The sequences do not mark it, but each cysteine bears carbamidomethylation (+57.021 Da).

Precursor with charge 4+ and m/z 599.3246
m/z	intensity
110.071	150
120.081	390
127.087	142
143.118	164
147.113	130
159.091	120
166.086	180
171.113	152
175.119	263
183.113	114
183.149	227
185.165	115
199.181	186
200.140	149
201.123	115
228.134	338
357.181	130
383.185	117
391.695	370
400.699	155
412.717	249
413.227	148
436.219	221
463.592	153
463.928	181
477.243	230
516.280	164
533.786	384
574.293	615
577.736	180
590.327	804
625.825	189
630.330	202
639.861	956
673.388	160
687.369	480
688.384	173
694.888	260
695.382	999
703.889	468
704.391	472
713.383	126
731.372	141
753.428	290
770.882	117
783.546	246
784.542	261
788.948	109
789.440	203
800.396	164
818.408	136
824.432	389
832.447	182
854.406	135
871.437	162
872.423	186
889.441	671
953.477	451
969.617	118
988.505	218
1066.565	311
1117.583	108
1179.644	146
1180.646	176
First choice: (+26)-KFDVNTSAVQVLIEHIGNLDR [55%]
What each peak is:
| m/z | ion |
|---|---|
| 110.071 | immonium H |
| 120.081 | immonium F |
| 143.118 | internal-AV-CO |
| 171.113 | internal-AV |
| 175.119 | y1 |
| 200.140 | internal-VQ-CO |
| 228.134 | internal-VQ |
| 357.181 | b6-H2O++ |
| 400.699 | b7-H2O++ |
| 412.717 | y7++ |
| 436.219 | b8-H2O++ |
| 477.243 | y8++ |
| 516.280 | b4 |
| 533.786 | y9++ |
| 574.293 | y5 |
| 590.327 | y10++ |
| 630.330 | b5 |
| 639.861 | y11++ |
| 687.369 | y6 |
| 694.888 | y12-H2O++ |
| 695.382 | y12-NH3++ |
| 703.889 | y12++ |
| 704.391 | y12++ 13C |
| 731.372 | b6 |
| 753.428 | y13++ |
| 788.948 | y14++ |
| 800.396 | b7-H2O |
| 818.408 | b7 |
| 824.432 | y7 |
| 832.447 | y15++ |
| 871.437 | b8-H2O |
| 872.423 | b8-NH3 |
| 889.441 | b8 |
| 953.477 | y8 |
| 988.505 | b9 |
| 1066.565 | y9 |
| 1179.644 | y10 |
| 1180.646 | y10 13C |

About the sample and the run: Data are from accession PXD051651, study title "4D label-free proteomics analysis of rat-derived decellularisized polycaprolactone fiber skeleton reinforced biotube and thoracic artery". The biological source of the sample is Rattus norvegicus. Recorded for this sample: material: decellularized polycaprolactone fiber reinforced biotube. Digestion: trypsin. Setup: Orbitrap Fusion, HCD.